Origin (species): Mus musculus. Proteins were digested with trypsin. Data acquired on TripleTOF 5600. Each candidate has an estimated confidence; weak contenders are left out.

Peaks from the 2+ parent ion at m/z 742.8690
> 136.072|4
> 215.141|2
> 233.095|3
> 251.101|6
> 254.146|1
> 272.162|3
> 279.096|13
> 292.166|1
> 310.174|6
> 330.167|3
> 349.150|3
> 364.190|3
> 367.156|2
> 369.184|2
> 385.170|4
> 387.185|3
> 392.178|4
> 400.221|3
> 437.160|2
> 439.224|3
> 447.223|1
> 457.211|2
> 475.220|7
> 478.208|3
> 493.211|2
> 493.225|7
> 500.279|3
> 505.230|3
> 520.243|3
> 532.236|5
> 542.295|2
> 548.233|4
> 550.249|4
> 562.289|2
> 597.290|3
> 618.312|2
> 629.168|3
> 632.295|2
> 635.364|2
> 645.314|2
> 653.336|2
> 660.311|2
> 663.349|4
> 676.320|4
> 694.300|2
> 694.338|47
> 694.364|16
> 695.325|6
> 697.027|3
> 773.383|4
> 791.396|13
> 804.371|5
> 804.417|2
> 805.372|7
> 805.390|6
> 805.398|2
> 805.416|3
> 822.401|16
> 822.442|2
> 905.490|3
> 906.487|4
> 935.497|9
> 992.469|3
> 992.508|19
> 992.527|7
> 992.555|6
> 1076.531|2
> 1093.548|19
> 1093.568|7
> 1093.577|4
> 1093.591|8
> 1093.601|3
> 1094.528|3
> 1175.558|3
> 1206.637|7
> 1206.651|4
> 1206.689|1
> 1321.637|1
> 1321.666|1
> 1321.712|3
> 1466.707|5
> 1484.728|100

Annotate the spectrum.
310.174: y2 +YK; 439.224: y3 +E; 597.290: y5 +GT; 694.338: y6 +P; 822.401: y7 +Q; 935.497: y8 +L; 992.508: y9 +G; 1093.548: y10 +T; 1206.637: y11 +I; 1321.666: y12 +D; 279.096: b2 +YD; 392.178: b3 +I; 493.225: b4 +T; 550.249: b5 +G; 791.396: b7 +LQ; 1175.558: b11; 292.166: y2-H2O; 676.320: y6-H2O; 805.372: y7-NH3; 1076.531: y10-NH3; 475.220: b4-H2O; 532.236: b5-H2O; 645.314: b6-H2O; 773.383: b7-H2O; 251.101: a2; 364.190: a3; 1484.728: parent; 215.141: internal IT; 272.162: internal ITG; 330.167: internal DIT; 385.170: internal PGTE; 387.185: internal DITG; 400.221: internal TGLQ; 548.233: internal PGTEY

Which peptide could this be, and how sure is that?
1) YDITGLQPGTEYK (99%)

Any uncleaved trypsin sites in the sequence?
The peptide contains none.